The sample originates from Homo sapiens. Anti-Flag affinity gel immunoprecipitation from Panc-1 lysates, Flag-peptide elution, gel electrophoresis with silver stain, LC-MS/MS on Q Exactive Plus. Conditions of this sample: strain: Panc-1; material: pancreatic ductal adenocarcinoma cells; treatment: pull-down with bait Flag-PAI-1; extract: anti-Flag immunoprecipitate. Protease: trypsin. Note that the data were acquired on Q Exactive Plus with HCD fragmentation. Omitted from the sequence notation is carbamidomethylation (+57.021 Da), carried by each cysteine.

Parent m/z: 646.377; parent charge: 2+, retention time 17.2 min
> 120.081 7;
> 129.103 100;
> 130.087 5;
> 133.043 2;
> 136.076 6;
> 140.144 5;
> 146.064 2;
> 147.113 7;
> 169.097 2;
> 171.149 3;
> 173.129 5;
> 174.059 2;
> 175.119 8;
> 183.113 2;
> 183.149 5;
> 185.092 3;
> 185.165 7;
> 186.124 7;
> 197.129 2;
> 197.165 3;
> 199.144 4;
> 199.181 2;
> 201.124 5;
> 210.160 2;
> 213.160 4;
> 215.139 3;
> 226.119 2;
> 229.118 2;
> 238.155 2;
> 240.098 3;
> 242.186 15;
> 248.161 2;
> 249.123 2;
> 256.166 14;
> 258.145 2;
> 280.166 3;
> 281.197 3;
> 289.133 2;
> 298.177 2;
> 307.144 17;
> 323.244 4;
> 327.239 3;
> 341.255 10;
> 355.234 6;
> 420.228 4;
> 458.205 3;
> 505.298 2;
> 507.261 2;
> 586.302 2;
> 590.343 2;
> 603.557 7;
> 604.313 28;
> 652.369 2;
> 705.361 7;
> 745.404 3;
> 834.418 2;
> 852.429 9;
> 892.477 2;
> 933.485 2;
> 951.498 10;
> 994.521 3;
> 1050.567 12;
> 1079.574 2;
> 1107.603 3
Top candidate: IKVVFTPSICK
Chance of being right: 0.99
Elemental formula: C60H102N14O15S | Intensity explained: 64% | Backbone bonds with an ion: 9 of 10 | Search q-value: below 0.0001 | Order not shown by the fragments: I1-K2
Explained peaks:
120.08	imm F
129.10	y1-H2O
130.09	y1-NH3
133.04	imm C(cam)
147.11	y1
242.19	b2
280.17	internal-PSI-H2O
289.13	y2-H2O
298.18	internal-PSI
307.14	y2
323.24	b3-H2O
327.24	internal-KVV
341.26	b3
420.23	y3
458.21	internal-PSIC
507.26	y4
586.30	y5-H2O
604.31	y5
705.36	y6
834.42	y7-H2O
852.43	y7
933.49	y8-H2O
951.50	y8
1050.57	y9